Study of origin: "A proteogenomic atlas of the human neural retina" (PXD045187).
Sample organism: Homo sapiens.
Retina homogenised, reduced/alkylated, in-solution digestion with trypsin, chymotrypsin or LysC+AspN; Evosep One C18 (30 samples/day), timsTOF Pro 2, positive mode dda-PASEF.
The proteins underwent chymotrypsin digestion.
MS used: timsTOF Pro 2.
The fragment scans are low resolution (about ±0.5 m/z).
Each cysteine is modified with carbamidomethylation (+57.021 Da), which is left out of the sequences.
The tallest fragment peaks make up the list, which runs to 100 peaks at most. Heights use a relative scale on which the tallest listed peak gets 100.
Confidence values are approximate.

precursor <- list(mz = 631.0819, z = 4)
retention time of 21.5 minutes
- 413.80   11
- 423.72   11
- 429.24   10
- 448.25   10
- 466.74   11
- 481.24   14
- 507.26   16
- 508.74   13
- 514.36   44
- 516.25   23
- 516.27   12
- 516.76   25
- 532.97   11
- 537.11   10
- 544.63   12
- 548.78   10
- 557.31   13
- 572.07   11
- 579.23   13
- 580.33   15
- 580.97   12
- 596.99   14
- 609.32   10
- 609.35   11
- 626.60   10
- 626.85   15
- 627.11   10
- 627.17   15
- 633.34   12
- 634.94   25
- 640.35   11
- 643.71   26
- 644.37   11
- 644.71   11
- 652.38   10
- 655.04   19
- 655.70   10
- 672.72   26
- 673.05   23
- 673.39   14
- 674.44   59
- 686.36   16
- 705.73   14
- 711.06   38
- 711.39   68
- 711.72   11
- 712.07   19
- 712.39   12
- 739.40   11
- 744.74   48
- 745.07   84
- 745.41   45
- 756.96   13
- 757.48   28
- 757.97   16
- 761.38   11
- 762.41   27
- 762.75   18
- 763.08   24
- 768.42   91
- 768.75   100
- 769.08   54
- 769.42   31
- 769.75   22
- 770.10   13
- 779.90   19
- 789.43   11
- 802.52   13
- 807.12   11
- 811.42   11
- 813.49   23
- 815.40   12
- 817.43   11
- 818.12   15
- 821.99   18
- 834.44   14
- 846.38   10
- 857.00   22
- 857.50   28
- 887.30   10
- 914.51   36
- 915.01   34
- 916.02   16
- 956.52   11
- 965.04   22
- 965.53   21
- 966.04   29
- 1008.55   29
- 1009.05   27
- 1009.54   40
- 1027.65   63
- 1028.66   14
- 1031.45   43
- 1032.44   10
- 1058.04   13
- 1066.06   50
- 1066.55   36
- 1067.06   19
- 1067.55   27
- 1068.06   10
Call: AFATDSTDAEEDKIPKKSSVRLL
Confidence: 0.99
Molecular formula: C109H181N29O39
Precursor mass error: -3.4 ppm
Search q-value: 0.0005
Protein match: S-arrestin (SAG, P10523)
Location: 155-177
Taxon: Homo sapiens
Specificity: one end was not made by the enzyme
Order taken from the database: A1-F2, A9-E10, E11-D12, K13-I14, P15-K16, S18-L23
Marked peaks: {"y6": 674.44, "y7": 802.52, "y9": 1027.65, "y9++": 514.36, "y11++": 634.94, "y13++": 756.96, "y15++": 857.00, "y16++": 914.51, "y17++": 965.04, "y18++": 1008.55, "y19++": 1066.06, "y19+++": 711.39, "y20+++": 745.07, "y21+++": 768.75, "b10": 1009.54, "y9 isotope": 1028.66}